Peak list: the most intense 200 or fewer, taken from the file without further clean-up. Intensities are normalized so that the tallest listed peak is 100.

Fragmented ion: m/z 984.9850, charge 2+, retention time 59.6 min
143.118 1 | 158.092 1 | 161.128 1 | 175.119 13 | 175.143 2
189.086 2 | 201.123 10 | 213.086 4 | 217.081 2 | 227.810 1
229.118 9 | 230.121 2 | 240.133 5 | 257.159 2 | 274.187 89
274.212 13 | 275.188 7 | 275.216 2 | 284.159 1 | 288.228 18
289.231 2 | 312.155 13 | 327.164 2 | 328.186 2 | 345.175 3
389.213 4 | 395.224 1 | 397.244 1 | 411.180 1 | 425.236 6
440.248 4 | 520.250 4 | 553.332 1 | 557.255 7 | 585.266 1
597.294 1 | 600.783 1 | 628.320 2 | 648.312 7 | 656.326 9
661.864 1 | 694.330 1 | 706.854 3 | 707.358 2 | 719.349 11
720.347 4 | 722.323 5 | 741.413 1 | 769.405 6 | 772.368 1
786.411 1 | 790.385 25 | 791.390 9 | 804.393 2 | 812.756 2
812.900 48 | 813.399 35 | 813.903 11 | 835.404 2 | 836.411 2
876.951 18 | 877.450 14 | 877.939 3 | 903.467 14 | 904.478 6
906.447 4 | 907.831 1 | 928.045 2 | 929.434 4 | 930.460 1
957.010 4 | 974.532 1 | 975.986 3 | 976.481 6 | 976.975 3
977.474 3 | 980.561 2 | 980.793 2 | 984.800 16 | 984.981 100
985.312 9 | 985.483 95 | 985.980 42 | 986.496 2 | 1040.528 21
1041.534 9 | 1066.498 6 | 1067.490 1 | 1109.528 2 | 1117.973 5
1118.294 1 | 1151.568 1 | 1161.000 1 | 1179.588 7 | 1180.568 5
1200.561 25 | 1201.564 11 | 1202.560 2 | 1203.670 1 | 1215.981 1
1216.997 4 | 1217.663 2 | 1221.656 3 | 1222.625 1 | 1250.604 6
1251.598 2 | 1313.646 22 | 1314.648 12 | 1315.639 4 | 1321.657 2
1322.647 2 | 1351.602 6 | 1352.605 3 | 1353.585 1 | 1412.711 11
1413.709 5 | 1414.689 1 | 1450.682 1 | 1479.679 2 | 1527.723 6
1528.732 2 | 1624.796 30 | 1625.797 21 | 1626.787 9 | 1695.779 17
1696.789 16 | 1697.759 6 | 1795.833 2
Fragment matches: 158.092 = y1-NH3, 175.119 = y1, 189.086 = a2, 213.086 = PD internal, 217.081 = b2, 257.159 = y2-NH3, 274.187 = y2, 275.188 = y2 13C, 312.155 = PDV internal, 327.164 = b3-H2O, 328.186 = DVL internal, 345.175 = b3, 389.213 = y3, 411.180 = LC(+57.02)H internal, 425.236 = PDVL internal, 440.248 = KPDV internal, 520.250 = y4, 557.255 = b5, 585.266 = PDVLC(+57.02) internal, 600.783 = y10++, 648.312 = y5, 656.326 = b6, 706.854 = y12++, 707.358 = y12++ 13C, 719.349 = y6, 720.347 = y6 13C, 722.323 = PDVLC(+57.02)H internal, 741.413 = a7, 769.405 = b7, 772.368 = y7-H2O, 790.385 = y7, 791.390 = y7 13C, 804.393 = y14-NH3++, 812.900 = y14++, 813.399 = y14++ 13C, 813.903 = y14++ 13C2, 876.951 = y15++, 877.450 = y15++ 13C, 903.467 = y8, 929.434 = b8, 975.986 = prec-H2O++, 976.481 = prec-NH3++, 976.975 = prec-NH3++ 13C, 977.474 = prec-NH3++ 13C2, 984.981 = prec++, 985.483 = prec++ 13C, 985.980 = prec++ 13C2, 1040.528 = y9, 1041.534 = y9 13C, 1066.498 = b9, 1179.588 = b10, 1200.561 = y10, 1201.564 = y10 13C, 1202.560 = y10 13C2, 1222.625 = a11, 1250.604 = b11, 1251.598 = b11 13C, 1313.646 = y11, 1314.648 = y11 13C, 1321.657 = b12, 1412.711 = y12, 1413.709 = y12 13C, 1527.723 = y13, 1528.732 = y13 13C, 1624.796 = y14, 1625.797 = y14 13C, 1626.787 = y14 13C2, 1695.779 = b15, 1696.789 = b15 13C
Candidate: SEKPDVLC(+57.02)HLAAQMDVR 0.99
Modifications: carbamidomethylation on C8
Theoretical neutral mass: 1967.9557 Da
Intensity explained: 82%
Bonds covered: 15 of 16
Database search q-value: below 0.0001
Source protein: UDP-glucose 4-epimerase (galE, Q1D6M2)
Position in protein: 63-79
Organism: Myxococcus xanthus
Order taken from the database: S1-E2

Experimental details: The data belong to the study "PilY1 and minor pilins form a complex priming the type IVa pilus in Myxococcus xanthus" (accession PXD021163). organism=Myxococcus xanthus DK 1622. Recorded for this sample: strain: DK1622 derivative. Protease: trypsin. The measurements were made on Q Exactive.